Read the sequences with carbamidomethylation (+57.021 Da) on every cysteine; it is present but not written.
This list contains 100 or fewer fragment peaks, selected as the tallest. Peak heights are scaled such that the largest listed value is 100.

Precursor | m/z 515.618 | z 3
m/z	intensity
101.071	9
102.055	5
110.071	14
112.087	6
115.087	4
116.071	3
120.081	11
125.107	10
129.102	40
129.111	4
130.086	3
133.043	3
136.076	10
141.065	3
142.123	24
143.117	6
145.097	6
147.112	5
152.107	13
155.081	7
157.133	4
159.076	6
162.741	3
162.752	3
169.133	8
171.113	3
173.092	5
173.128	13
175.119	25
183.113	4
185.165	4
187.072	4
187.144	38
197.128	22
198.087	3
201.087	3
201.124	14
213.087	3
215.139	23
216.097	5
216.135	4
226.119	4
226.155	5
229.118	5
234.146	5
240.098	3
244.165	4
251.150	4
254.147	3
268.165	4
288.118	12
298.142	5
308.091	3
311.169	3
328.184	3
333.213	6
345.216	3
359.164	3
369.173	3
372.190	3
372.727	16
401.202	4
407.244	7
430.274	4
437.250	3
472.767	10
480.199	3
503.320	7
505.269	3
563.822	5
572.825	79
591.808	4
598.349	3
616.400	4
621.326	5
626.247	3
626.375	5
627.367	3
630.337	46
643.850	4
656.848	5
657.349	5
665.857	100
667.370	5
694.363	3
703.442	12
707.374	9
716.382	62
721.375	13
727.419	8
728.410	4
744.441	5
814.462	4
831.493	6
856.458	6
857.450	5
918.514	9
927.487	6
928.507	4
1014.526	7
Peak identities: 665.857 y12^2; 572.825 y10^2; 716.382 y13^2; 630.337 y11^2; 187.144 a2; 175.119 y1; 215.139 b2; 197.128 b2-H2O; 372.727 y6^2; 201.124 int. LS; 173.128 int. LS-CO; 288.118 int. TAD; 472.767 y8^2; 707.374 y13-H2O^2; 101.071 imm Q; 727.419 y6-NH3; 1014.526 y9-NH3; 155.081 int. TA-H2O; 145.097 int. TA-CO; 159.076 int. SA; 856.458 y7-NH3; 112.087 imm R-NH3; 626.375 y5-NH3; 102.055 imm E; 657.349 y12-NH3^2; 656.848 y12-H2O^2; 621.326 y11-H2O^2; 229.118 int. DL; 173.092 int. TA; 744.441 y6; 563.822 y10-H2O^2; 187.072 int. AD; 183.113 int. LS-H2O; 268.165 b3-H2O; 401.202 b4; 437.250 y7^2; 141.065 int. SA-H2O; 201.087 int. AE
Sequence: LTADLSAETLQARR (prob. 99%)
Modifications: none; Chemical formula: C64H113N21O23; Theoretical neutral mass: 1543.8318 Da; Intensity explained: 62%; Bond coverage: 8 of 13; Residues the ladder does not order: L5-S6, T9-R13

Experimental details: The sample was taken from Homo sapiens. The enzyme used for digestion was trypsin. These are HCD spectra acquired on Orbitrap Exploris 240.